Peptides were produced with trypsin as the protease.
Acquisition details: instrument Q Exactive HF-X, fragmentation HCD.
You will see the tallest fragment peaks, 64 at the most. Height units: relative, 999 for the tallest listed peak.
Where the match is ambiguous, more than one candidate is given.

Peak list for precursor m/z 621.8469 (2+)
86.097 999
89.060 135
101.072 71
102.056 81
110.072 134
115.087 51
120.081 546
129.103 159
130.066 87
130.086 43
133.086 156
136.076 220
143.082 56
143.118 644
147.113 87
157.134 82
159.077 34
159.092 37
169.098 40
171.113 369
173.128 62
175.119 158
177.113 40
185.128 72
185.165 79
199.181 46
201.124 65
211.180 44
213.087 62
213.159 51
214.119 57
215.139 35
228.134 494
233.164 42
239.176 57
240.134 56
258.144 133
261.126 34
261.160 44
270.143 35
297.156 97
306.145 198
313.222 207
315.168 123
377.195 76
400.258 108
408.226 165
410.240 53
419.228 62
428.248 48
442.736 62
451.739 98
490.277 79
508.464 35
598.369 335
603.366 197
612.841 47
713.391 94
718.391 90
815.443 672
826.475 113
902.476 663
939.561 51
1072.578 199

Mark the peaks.
86.097 imm. L/I, 143.118 a2, 171.113 b2, 173.128 internal-LS-CO, 175.119 y1, 185.165 internal-IV-CO, 201.124 internal-LS, 213.087 internal-PD, 213.159 internal-IV, 228.134 b3, 240.134 internal-GLS-H2O, 258.144 internal-GLS, 377.195 y3, 400.258 a5, 408.226 y7++, 410.240 b5-H2O, 428.248 b5, 442.736 y8-H2O++, 451.739 y8++, 490.277 y4, 603.366 y5, 612.841 prec-H2O++, 718.391 y6, 815.443 y7, 902.476 y8, 1072.578 y10

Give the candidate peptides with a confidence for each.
{"GLGLSPDLIVCR": "high, 99%"}

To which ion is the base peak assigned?
mz=86.097; ion=imm. L/I; description=the immonium ion of leucine or isoleucine

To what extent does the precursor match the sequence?
Expected m/z 621.8474; deviation -0.8 ppm.

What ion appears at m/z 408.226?
The peak at m/z 408.226 belongs to y7++, i.e. the last 7 residues (PDLIVCR), charge 2+.

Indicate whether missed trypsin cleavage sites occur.
None.